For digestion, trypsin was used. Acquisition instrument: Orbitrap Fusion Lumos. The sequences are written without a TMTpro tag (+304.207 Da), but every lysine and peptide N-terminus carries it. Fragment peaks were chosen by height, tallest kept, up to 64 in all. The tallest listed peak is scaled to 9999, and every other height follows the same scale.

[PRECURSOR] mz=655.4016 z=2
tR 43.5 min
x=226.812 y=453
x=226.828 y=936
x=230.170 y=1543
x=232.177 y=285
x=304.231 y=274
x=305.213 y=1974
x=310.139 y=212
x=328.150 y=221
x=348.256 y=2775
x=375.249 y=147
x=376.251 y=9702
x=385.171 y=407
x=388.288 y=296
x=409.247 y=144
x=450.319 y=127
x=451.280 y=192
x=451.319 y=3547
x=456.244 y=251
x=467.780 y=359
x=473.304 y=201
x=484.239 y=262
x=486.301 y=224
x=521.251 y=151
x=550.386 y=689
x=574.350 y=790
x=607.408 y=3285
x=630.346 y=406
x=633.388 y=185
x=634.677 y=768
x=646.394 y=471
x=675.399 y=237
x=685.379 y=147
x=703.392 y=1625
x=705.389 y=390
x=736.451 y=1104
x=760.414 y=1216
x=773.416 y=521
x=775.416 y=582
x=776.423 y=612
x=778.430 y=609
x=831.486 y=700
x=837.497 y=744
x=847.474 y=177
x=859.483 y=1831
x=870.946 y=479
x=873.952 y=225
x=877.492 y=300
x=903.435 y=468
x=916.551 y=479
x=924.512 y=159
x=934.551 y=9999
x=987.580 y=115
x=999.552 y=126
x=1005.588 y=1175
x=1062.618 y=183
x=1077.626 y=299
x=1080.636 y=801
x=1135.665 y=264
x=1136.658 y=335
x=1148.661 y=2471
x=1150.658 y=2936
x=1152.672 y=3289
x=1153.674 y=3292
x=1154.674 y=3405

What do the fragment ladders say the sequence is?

The precursor appears at m/z 655.4016 with charge 2+; its neutral mass is 1308.789 Da.

Beginning at water plus a proton (19.018), read the y ions from the C-terminus:
y1 451.319: +432.301 = K(+304.21)
y2 550.386: +99.067 = V
y3 607.408: +57.022 = G
y4 736.451: +129.043 = E
y5 837.497: +101.046 = T
y6 934.551: +97.054 = P
Remaining mass between the last y ion and MH+: 375.24 = A with the terminal +304.21

In the b series, reading runs from the N-terminus and begins at a proton (1.007):
b1 376.251: +375.244 = A with the terminal +304.21
b2 473.304: +97.053 = P
b3 574.350: +101.046 = T
b4 703.392: +129.042 = E
b5 760.414: +57.022 = G
b6 859.483: +99.069 = V
From the last b ion up to MH+ less water: 432.30 = K(+304.21)

Result: APTEGVK, 1308.790 Da (calculated).

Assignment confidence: 0.99
What each peak is: cleaved tag (305.213), internal PTE-18 (310.139), internal PTE (328.150), a1 (348.256), b1 (376.251), internal PTEG (385.171), y1 (451.319), y6^2 (467.780), b2 (473.304), internal PTEGV (484.239), y2 (550.386), b3 (574.350), y3 (607.408), prec-18^2 (646.394), a4 (675.399), b4-18 (685.379), b4 (703.392), y4 (736.451), b5 (760.414), a6 (831.486), y5 (837.497), b6 (859.483), y6 (934.551)